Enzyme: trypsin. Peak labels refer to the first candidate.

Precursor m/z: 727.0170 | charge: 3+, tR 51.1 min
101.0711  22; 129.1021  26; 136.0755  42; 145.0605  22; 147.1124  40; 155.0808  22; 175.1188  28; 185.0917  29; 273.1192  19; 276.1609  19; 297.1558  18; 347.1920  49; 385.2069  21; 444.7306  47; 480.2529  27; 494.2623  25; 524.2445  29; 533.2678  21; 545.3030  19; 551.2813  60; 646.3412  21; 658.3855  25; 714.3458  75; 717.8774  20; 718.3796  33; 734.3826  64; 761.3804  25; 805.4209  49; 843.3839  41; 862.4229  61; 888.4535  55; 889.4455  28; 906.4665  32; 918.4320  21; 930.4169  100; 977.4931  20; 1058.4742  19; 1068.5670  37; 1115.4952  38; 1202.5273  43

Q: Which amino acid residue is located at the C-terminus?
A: Lysine, symbol K.

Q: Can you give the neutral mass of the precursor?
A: It comes to 2178.029 Da, via (m/z − 1.00728) × 3.

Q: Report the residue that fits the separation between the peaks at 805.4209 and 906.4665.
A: Observed 101.0456, residue mass 101.0477, matched to threonine (T).

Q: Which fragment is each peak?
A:
ion	m/z
y1 +K	147.1124
y3 +AE	347.1920
y4 +F	494.2623
y5 +G	551.2813
y6 +Y	714.3458
y7 +E	843.3839
y8 +S	930.4169
y9 +Q	1058.4742
y10 +G	1115.4952
y11 +S	1202.5273
b6	524.2445
b8 +PI	734.3826
b9 +A	805.4209
b10 +T	906.4665
b11 +A	977.4931
y1-18	129.1021
y5-18	533.2678
b10-18	888.4535
b10-17	889.4455
internal SG	145.0605
internal GP	155.0808
internal PS	185.0917
internal SGQ	273.1192
Q immonium	101.0711
Y immonium	136.0755

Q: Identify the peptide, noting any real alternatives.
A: APNGPSPIATASGQSEYGFAEK
Probability: 98%

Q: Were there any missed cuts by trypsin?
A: Zero.

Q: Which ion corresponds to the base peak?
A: At m/z 930.4169 the ion is y8, which denotes the last 8 residues (SEYGFAEK), charge 1+.